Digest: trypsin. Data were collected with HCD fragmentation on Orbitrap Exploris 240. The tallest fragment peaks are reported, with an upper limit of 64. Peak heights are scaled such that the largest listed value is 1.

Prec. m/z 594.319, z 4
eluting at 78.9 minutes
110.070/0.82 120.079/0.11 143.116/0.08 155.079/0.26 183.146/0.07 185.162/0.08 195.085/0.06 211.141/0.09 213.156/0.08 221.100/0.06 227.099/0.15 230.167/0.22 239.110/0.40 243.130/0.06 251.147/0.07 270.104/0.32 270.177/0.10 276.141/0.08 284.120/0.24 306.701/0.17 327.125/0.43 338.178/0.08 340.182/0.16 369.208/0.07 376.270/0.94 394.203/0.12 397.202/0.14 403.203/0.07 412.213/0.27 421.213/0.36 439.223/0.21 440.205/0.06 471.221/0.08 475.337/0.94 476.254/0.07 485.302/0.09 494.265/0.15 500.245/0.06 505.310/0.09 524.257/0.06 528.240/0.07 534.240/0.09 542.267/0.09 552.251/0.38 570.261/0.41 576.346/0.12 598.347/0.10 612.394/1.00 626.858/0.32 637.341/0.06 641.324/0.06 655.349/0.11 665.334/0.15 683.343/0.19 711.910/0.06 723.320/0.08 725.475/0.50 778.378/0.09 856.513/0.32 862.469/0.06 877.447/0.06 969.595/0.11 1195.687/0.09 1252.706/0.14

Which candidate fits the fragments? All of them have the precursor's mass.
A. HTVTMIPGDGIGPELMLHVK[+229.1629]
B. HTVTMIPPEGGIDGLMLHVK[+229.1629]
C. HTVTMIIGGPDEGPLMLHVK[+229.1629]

Candidate A, HTVTMIPGDGIGPELMLHVK[+229.1629]. Matching the b and y ions to the spectrum gives 18 for A, 14 for B and 15 for C.

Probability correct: 99%
Fragment assignments: 612.394 (y3) | 376.270 (y1) | 475.337 (y2) | 110.070 (imm(H)) | 725.475 (y4) | 327.125 (internal-PGDG) | 570.261 (b5) | 239.110 (b2) | 552.251 (b5-H2O) | 421.213 (b4-H2O) | 626.858 (y9 2+) | 270.104 (internal-PGD) | 856.513 (y5) | 155.079 (internal-PG) | 284.120 (internal-GPE) | 230.167 (cleaved tag) | 439.223 (b4) | 683.343 (b6) | 306.701 (y3 2+) | 340.182 (internal-PEL) | 227.099 (internal-PE) | 665.334 (b6-H2O) | 1252.706 (y9) | 397.202 (internal-IGPE) | 969.595 (y6) | 655.349 (a6) | 598.347 (y8 2+) | 485.302 (y6 2+) | 542.267 (a5) | 1195.687 (y8) | 211.141 (internal-IP) | 338.178 (b3) | 471.221 (internal-PELM) | 251.147 (internal-LH) | 183.146 (internal-IP-CO) | 243.130 (internal-EL) | 440.205 (internal-PGDGI) | 711.910 (y11 2+) | 221.100 (b2-H2O)